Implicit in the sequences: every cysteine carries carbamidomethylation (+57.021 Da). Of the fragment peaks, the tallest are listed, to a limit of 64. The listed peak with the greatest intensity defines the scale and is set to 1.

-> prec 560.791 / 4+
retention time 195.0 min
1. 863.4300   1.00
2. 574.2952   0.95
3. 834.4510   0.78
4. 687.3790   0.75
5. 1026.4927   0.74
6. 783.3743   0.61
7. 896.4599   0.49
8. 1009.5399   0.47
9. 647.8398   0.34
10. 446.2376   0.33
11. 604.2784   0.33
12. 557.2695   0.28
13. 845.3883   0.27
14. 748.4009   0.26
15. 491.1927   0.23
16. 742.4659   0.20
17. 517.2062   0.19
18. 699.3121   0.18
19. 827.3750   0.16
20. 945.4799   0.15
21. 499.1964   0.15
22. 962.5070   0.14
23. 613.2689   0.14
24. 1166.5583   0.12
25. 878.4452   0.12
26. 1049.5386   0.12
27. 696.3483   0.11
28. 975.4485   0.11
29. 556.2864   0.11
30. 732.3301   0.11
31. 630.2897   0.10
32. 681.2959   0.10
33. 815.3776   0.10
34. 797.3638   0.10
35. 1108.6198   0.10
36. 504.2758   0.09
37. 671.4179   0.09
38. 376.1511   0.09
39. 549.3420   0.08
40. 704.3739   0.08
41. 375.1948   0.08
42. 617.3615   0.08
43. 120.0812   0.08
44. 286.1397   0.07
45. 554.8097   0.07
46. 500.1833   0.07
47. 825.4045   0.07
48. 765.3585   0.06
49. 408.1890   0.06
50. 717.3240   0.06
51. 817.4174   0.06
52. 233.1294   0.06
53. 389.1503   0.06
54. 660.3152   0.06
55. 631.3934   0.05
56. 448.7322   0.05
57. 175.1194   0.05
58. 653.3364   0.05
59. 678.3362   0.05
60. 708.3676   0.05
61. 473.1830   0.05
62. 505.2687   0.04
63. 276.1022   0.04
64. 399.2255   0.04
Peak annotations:
b2 276.1022
int. GEV 286.1397
int. LGEV 399.2255
y8 2+ 448.7322
b4-H2O 473.1830
b4 491.1927
y9 2+ 505.2687
y10 2+ 554.8097
parent-H2O 4+ 556.2864
b5 604.2784
y12 2+ 647.8398
y6-H2O 678.3362
y6 696.3483
y13 2+ 704.3739
b6 732.3301
y7-H2O 765.3585
y7 783.3743
b7-H2O 815.3776
y8-H2O 878.4452
y8 896.4599
y9 1009.5399
y10 1108.6198
Assignment: M(ox)QTNLQTLGEVLLSHSSTHK - high, 99%
PTMs: oxidation on M1
Theoretical neutral mass: 2239.1267 Da
Bond coverage: 11 of 19
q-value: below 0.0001
From protein: Rhoptry protein ROP2A (BN1205_030050, B9QMZ2)
Residues: 373-392
Neutral mass: 2239.135 Da
Looks chimeric with: QMEQISQFLQAAER, charge 3, m/z 560.28; its peaks: y1 175.1194, b3 389.1503, y4 446.2376, b4 517.2062, y5 574.2952, b5 630.2897, y6 687.3790, b6 717.3240, y7 834.4510, b7 845.3883, y8 962.5070, y9 1049.5386

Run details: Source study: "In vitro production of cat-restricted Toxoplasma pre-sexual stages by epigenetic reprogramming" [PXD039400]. The study covers Homo sapiens and Toxoplasma gondii RH. Conditions of this sample: strain: RH AP2XII-1 mAID / AP2XI-2 mAID; material: infected human foreskin fibroblast cells; genotype: AP2XII-1 and AP2XI-2 conditional double knockdown (auxin-inducible degron); treatment: indole-3-acetic acid (AP2 depletion); time: 48 h; medium: DMEM with 10% fetal bovine serum. Digest: trypsin. For these measurements the instrument was Q Exactive HF.